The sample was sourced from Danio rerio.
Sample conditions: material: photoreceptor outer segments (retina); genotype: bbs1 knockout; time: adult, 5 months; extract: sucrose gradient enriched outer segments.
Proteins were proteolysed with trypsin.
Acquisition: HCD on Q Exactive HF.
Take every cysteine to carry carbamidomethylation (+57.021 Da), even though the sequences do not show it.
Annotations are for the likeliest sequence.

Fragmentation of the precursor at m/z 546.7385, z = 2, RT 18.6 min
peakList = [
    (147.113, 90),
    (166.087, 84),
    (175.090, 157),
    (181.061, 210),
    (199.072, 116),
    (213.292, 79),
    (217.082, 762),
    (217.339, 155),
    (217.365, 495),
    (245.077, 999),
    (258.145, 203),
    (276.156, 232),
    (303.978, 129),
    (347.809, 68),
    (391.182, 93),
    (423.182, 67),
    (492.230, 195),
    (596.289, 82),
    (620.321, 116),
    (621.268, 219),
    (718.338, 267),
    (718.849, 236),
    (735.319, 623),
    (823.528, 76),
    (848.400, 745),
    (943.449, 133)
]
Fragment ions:
- y1, 147.113
- y2, 276.156
- y3, 391.182
- y4, 492.230
- y5, 621.268
- y6, 735.319
- y7, 848.400
- b2, 245.077
- y2-H2O, 258.145
- a2, 217.082
Potential peptides: {"DELNETDEK": "99%"}
Modifications: none; Elemental formula: C43H69N11O22; Theoretical neutral mass: 1091.4619 Da; Matched intensity: 63%; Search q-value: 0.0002; Measured neutral mass: 1091.462 Da; Residues the ladder does not order: D1-E2